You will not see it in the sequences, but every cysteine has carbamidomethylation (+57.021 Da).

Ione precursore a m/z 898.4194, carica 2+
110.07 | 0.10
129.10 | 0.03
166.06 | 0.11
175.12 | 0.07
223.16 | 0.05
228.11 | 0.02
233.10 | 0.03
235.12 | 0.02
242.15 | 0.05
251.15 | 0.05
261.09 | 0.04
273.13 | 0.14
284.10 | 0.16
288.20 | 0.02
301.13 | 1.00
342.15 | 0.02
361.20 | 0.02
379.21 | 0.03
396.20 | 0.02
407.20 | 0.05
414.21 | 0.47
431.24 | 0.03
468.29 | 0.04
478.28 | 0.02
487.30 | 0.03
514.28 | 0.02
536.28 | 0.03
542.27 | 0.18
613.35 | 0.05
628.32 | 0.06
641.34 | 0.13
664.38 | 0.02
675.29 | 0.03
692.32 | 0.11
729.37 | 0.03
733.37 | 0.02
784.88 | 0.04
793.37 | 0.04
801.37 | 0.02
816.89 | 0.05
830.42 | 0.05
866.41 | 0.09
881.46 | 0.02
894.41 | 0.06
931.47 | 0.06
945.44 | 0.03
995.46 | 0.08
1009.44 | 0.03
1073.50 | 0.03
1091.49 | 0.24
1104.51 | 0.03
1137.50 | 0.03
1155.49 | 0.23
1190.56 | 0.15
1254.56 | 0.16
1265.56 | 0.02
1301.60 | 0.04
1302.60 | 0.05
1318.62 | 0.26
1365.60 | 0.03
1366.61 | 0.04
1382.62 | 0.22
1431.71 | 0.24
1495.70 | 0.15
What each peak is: {"y1": 175.12, "y2": 288.20, "y5": 692.32, "y6": 793.37, "y7": 894.41, "y8": 995.46, "y9": 1155.49, "y10": 1254.56, "y11": 1382.62, "y12": 1495.70, "y13^2+": 816.89, "b2": 301.13, "b3": 414.21, "b4": 542.27, "b5": 641.34, "b6": 801.37, "b9": 1104.51, "y5-CH4SO": 628.32, "y5-NH3": 675.29, "y6-CH4SO": 729.37, "y7-CH4SO": 830.42, "y8-CH4SO": 931.47, "y9-CH4SO": 1091.49, "y10-CH4SO": 1190.56, "y11-CH4SO": 1318.62, "y11-NH3": 1365.60, "y12-CH4SO": 1431.71, "y13-CH4SO^2+": 784.88, "b3-H2O": 396.20, "a2": 273.13, "a4": 514.28, "a5": 613.35, "parent-CH4SO^2+": 866.41, "int. HI-CO": 223.16, "int. IQ": 242.15, "int. HI": 251.15, "int. HIQ": 379.21, "int. HIQV": 478.28, "immonium H": 110.07}
Call: YHIQVCTTTPCM(ox)LR
Confidence: confident
Formula: C75H122N22O23S3 | Error: +1.5 ppm | Intensity explained: 83% | Taxon: Homo sapiens | Neutral mass: 1794.824 Da | Residues whose order the peaks leave open: P10-M12
Looks chimeric with: EMVATQQEMM(ox)DAQLR, charge 2, m/z 898.90; its peaks: b2 261.09, y4 487.30, y8 1009.44, y9 1137.50, y10 1265.56, y11 1366.61

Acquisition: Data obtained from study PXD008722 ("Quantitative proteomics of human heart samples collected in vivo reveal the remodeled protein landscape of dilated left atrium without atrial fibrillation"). Sample organism: Homo sapiens. Recorded for this sample: material: right atrium biopsy; clinical group: mitral valve regurgitation; fraction: 10. The digestion used trypsin. Instrument and fragmentation method: Q Exactive, HCD.